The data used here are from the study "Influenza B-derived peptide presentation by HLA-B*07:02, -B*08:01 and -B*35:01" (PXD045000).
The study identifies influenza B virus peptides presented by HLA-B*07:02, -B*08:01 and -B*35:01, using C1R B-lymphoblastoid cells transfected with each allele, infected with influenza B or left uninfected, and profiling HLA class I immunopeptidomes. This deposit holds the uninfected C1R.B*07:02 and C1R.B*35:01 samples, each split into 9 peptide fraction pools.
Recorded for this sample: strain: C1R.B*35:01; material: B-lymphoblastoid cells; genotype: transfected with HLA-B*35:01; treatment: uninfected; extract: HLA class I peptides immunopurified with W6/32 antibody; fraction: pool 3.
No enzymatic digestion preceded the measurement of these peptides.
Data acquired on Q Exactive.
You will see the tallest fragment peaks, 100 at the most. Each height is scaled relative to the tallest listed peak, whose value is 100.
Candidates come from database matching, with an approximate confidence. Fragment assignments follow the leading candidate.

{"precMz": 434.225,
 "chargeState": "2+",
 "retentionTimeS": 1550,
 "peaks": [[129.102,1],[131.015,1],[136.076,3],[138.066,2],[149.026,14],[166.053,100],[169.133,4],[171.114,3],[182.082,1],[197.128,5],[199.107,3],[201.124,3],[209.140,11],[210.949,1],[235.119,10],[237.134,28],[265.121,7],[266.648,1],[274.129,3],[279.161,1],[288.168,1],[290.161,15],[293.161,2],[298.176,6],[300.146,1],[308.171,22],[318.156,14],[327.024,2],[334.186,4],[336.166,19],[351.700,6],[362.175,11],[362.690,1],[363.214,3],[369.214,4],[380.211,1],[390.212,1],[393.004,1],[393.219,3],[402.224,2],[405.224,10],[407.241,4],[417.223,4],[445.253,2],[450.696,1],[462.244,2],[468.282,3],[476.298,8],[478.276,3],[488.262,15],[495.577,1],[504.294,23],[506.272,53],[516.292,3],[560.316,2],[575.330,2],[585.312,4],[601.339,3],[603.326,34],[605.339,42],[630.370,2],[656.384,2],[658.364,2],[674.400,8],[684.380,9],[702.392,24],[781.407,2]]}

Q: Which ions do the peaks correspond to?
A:
y1: 166.05
y2: 265.12
y3: 362.18
b2: 199.11
b3: 336.17
b5: 506.27
b6: 603.33
b7: 702.39
b7(2+): 351.70
y2-CH4SO: 201.12
y3-CH4SO: 298.18
y4-CH4SO: 369.21
y5-CH4SO: 468.28
y6-CH4SO: 605.34
b3-H2O: 318.16
b4-H2O: 417.22
b5-H2O: 488.26
b6-H2O: 585.31
b6-H2O(2+): 293.16
b7-H2O: 684.38
a2: 171.11
a3: 308.17
a5: 478.28
a6: 575.33
a7: 674.40
precursor-CH4SO(2+): 402.22
PV-CO internal: 169.13
PV internal: 197.13
HV-CO internal: 209.14
PH internal: 235.12
HV internal: 237.13
PHV internal: 334.19
PHVA internal: 405.22

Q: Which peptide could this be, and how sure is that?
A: TPHVAPVM[+15.9949]
Match probability: 0.99

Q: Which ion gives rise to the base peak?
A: The annotation at m/z 166.053 is y1, which stands for the last residue (M), charge 1+.

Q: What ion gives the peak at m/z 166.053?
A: Identity of m/z 166.053: y1 - the last residue (M), charge 1+.